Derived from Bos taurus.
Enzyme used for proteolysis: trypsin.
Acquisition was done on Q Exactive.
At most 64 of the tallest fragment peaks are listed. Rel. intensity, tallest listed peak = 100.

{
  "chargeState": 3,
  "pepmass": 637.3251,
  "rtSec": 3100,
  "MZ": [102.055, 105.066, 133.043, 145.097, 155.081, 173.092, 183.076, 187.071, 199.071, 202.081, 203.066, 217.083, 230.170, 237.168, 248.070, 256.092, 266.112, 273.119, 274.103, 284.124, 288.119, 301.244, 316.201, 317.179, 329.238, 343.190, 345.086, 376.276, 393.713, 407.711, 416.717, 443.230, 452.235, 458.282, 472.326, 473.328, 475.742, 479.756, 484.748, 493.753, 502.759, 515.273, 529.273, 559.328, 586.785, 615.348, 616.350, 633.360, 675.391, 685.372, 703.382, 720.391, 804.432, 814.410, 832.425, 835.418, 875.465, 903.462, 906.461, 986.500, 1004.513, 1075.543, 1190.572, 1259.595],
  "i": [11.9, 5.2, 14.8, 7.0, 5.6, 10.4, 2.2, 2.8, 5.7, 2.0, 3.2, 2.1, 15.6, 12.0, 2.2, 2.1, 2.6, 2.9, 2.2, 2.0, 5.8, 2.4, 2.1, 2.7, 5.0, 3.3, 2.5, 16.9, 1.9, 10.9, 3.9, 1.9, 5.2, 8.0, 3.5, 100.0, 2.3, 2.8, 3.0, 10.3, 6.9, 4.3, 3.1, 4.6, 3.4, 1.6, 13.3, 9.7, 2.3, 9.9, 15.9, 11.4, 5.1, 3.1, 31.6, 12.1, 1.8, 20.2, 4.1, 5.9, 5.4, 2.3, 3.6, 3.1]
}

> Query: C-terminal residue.
Residue: lysine (K).

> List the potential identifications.
1) [TMT6plex]-VETGSEATADSC[Carbamidomethyl]PK[TMT6plex] - very strong

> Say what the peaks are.
Imm-E at 102.055, Imm-C(cam) at 133.043, internal-AT-CO at 145.097, internal-AT-H2O at 155.081, internal-AT at 173.092, internal-AD at 187.071, internal-SE-H2O at 199.071, internal-DS at 203.066, internal-SE at 217.083, whole tag at 230.170, y2++ at 237.168, internal-SC[Carbamidomethyl] at 248.070, internal-GSE-H2O at 256.092, internal-GSE at 274.103, internal-ETG at 288.119, a1+ at 301.244, b1+ at 329.238, y1+ at 376.276, b2+ at 458.282, y2+ at 473.328, b3+ at 559.328, y3-H2O+ at 615.348, b4+ at 616.350, y3+ at 633.360, a5+ at 675.391, b5-H2O+ at 685.372, b5+ at 703.382, y4+ at 720.391, a6+ at 804.432, b6-H2O+ at 814.410, b6+ at 832.425, y5+ at 835.418, a7+ at 875.465, b7+ at 903.462, y6+ at 906.461, b8-H2O+ at 986.500, b8+ at 1004.513, b9+ at 1075.543, b10+ at 1190.572, b11-H2O+ at 1259.595

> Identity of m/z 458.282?
At m/z 458.282 the ion is b2+, which denotes the first 2 residues (VE), charge 1+.

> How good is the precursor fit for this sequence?
Theoretical m/z 637.3241; mass error +1.6 ppm.